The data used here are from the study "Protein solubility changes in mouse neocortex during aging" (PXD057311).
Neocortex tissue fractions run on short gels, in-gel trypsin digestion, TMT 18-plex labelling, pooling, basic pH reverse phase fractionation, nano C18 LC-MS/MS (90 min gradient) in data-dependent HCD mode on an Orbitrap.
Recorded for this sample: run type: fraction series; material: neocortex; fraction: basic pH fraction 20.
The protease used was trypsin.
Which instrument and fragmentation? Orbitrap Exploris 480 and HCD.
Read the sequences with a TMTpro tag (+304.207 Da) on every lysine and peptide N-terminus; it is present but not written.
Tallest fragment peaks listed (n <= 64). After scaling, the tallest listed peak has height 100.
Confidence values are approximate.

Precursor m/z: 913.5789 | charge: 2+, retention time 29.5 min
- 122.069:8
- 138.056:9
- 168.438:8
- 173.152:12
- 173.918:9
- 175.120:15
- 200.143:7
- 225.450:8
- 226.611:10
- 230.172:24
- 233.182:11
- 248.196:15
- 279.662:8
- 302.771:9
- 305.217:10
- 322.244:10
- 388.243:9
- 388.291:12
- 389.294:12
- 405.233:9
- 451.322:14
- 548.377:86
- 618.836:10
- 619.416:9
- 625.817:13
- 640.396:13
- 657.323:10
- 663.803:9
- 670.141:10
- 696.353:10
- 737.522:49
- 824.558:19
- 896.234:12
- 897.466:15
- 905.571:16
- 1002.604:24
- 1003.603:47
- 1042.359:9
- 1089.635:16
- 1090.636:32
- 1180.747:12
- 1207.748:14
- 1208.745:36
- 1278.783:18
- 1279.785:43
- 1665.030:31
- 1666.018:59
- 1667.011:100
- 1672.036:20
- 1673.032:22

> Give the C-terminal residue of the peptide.
Lysine, K.

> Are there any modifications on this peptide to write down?
No, there is none to report.

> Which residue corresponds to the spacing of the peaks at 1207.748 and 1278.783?
Measured gap 71.035 versus residue mass 71.037: a match to alanine (A).

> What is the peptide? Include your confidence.
1. KSPGTQAPK (confidence 0.98)

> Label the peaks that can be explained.
451.322 -> y1 | 548.377 -> y2 | 619.416 -> y3 | 1002.604 -> y7 | 1089.635 -> y8 | 737.522 -> b1 | 824.558 -> b2 | 1207.748 -> b6 | 1278.783 -> b7 | 305.217 -> intact tag

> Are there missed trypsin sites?
Missed cleavage count: 1; located after K1.

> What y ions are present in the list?
y1, y2, y3, y7 and y8.